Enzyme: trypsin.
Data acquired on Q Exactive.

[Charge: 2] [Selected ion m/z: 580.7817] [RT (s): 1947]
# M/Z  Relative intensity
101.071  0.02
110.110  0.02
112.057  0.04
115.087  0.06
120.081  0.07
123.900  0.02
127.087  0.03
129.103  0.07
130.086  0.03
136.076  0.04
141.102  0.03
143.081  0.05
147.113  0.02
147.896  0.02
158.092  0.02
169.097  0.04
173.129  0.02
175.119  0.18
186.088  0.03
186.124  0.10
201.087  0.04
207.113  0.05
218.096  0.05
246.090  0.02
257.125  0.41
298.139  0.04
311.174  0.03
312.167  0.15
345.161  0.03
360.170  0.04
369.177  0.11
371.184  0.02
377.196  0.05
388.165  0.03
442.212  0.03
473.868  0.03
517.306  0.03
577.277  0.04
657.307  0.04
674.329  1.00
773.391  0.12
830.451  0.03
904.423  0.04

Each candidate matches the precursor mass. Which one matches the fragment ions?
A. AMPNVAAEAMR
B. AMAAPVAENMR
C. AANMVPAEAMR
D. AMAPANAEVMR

Answer C: AANMVPAEAMR. Matched b and y ions stand at 3 for A, 3 for B, 8 for C and 2 for D.

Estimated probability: 99%
Labelled peaks:
- 115.09: a2
- 141.10: int(PA-28)
- 143.08: b2
- 158.09: y1-17
- 169.10: int(PA)
- 175.12: y1
- 186.09: int(AN)
- 201.09: int(AE)
- 218.10: int(NM-28)
- 246.09: int(NM)
- 257.13: b3
- 298.14: int(PAE)
- 345.16: int(NMV)
- 360.17: y3-17
- 369.18: int(PAEA)
- 377.20: y3
- 388.17: b4
- 442.21: int(NMVP)
- 577.28: y5
- 657.31: y6-17
- 674.33: y6
- 773.39: y7